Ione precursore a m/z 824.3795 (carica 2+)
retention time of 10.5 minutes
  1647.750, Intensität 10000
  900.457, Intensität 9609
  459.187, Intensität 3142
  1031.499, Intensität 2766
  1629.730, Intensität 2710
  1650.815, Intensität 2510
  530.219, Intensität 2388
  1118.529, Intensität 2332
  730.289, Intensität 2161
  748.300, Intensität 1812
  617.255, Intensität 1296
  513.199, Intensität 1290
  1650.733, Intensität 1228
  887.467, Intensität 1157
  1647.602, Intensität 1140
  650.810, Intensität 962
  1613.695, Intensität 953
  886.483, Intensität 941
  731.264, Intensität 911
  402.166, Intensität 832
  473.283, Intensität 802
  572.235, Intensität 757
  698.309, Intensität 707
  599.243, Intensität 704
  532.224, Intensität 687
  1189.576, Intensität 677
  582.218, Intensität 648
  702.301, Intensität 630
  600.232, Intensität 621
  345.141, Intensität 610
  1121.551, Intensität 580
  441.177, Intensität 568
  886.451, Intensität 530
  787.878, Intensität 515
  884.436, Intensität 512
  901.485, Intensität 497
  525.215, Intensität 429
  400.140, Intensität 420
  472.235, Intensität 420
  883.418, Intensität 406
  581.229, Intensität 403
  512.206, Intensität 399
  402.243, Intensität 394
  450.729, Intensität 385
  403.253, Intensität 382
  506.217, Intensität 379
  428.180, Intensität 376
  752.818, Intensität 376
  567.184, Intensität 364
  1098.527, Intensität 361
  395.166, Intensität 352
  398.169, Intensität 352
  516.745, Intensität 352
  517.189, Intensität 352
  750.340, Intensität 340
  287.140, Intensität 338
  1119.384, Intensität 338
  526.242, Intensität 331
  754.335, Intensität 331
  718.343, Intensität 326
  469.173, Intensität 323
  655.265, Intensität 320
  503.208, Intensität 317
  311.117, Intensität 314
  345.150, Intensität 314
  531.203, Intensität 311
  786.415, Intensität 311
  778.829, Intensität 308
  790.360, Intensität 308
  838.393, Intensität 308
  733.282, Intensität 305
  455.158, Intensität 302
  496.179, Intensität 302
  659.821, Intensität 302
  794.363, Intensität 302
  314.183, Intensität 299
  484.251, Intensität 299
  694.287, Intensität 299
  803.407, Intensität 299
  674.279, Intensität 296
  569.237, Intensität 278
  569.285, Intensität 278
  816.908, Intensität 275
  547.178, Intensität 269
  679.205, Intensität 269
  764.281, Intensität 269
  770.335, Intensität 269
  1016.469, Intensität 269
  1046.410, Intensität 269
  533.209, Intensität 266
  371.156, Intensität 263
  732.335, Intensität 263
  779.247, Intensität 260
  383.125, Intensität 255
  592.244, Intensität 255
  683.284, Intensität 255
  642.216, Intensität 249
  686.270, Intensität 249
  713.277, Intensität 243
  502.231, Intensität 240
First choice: NTDQASMPE(me)NTVAQK (0.35); another sequence or form (0.65)
Fragment ions: 345.141 is internal-TDQ | 441.177 is b4-H2O | 459.187 is b4 | 512.206 is b5-H2O | 513.199 is b5-NH3 | 530.219 is b5 | 599.243 is b6-H2O | 600.232 is b6-NH3 | 617.255 is b6 | 650.810 is y12-NH3++ | 730.289 is b7-H2O | 731.264 is b7-NH3 | 748.300 is b7 | 1031.499 is y9 | 1118.529 is y10 | 1189.576 is y11 | 1647.750 is parent

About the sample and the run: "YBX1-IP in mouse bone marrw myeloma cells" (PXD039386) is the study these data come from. The sample is from Mus musculus. Conditions of this sample: material: bone marrow myeloma cells; treatment: immunoprecipitation with anti-YBX1 antibody; extract: YBX1 immunoprecipitate, in-gel trypsin digest. Enzymatic digestion was performed using trypsin. The fragmentation method was CID, and the measurements were made on Q Exactive HF.